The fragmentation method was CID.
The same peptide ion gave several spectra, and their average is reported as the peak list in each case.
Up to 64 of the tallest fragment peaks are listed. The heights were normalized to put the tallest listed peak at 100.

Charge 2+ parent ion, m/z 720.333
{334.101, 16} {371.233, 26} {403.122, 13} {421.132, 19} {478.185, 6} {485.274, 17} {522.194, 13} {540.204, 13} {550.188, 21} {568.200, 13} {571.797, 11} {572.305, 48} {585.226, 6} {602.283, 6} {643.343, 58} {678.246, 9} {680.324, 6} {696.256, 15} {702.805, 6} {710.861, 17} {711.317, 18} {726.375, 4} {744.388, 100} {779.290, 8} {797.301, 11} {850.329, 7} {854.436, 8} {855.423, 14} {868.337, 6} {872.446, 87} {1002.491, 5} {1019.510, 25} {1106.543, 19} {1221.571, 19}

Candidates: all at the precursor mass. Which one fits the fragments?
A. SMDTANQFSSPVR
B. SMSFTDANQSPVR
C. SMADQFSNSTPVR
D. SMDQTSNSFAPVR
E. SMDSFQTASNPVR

Candidate E.

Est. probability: 99%
Interpreted peaks:
b3 334.10
y3 371.23
b4-18 403.12
b4 421.13
internal DSFQ 478.19
y4 485.27
a5 540.20
b5-18 550.19
b5 568.20
y5 572.31
y11-18^2 602.28
y6 643.34
b6-18 678.25
b6 696.26
prec-18^2 711.32
y7-18 726.38
y7 744.39
b7-18 779.29
b7 797.30
b8-18 850.33
y8-18 854.44
y8-17 855.42
b8 868.34
y8 872.45
y9-17 1002.49
y9 1019.51
y10 1106.54
y11 1221.57